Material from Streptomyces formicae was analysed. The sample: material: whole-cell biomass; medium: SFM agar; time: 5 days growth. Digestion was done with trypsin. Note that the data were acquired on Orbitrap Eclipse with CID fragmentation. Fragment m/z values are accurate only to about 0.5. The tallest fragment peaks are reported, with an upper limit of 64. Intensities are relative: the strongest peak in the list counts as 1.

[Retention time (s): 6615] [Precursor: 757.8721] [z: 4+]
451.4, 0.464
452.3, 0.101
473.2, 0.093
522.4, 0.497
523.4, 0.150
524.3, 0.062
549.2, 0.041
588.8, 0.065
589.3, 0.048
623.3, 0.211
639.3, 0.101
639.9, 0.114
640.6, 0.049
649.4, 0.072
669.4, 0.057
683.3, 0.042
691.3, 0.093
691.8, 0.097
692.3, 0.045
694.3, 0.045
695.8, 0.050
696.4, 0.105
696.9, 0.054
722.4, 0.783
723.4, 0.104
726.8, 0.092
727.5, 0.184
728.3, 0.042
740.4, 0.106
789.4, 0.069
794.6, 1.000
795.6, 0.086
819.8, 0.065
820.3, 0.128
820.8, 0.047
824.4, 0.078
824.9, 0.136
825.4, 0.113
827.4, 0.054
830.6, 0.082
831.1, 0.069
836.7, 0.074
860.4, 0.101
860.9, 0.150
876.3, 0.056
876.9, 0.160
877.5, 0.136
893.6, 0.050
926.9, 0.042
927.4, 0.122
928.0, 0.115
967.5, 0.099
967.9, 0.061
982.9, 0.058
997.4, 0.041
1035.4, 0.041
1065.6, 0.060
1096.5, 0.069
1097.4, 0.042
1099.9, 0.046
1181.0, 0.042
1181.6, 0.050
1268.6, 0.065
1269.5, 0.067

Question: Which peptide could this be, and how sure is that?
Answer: DGGGGEPLAADGVGDLADAITESFGSFAK[TMTpro] [confident, 99%]

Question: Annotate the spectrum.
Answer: 451.4 = y1, 452.3 = y1 13C, 473.2 = b6, 522.4 = y2, 523.4 = y2 13C, 639.3 = y9 2+, 669.4 = y3, 683.3 = b8, 691.8 = b16 2+, 726.8 = b17 2+, 820.3 = b19 2+, 825.4 = b10, 876.9 = b20 2+, 927.4 = b21 2+, 967.5 = y16 2+, 997.4 = b12, 1096.5 = b13, 1097.4 = b13 13C, 1268.6 = b15

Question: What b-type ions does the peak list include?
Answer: b6, b8, b10, b12, b13, b15, b16, b17, b19, b20 and b21.